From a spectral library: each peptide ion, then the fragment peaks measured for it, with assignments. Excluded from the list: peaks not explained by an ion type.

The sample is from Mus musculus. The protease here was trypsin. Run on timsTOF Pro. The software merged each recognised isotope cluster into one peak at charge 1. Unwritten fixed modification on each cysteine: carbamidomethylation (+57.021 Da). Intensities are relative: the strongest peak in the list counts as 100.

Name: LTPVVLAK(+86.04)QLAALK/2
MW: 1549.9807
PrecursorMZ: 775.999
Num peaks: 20
260.198 3 y2
331.234 6 y3
402.270 3 y4
411.257 3 b4
492.319 2 b5-H2O
510.330 6 b5
515.354 3 y5
623.413 3 b6
643.413 5 y6
694.448 4 b7
857.550 8 y7
928.581 18 y8
1036.642 2 b9
1041.669 17 y9
1140.741 12 y10
1220.762 1 b11
1291.802 2 b12
1336.858 100 y12
1404.877 1 b13
1550.981 12 precursor
Confidence in the match: 90%

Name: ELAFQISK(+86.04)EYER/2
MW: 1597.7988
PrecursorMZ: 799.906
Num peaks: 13
314.172 6 b3
461.242 14 b4
467.228 5 y3
569.793 6 y8++
596.263 17 y4
678.834 9 y10++
726.391 7 y11-H2O++
810.391 14 y5
897.429 17 y6
1003.538 4 b8
1120.579 5 y8-H2O
1356.665 8 y10
1598.801 100 precursor
Confidence in the match: 90%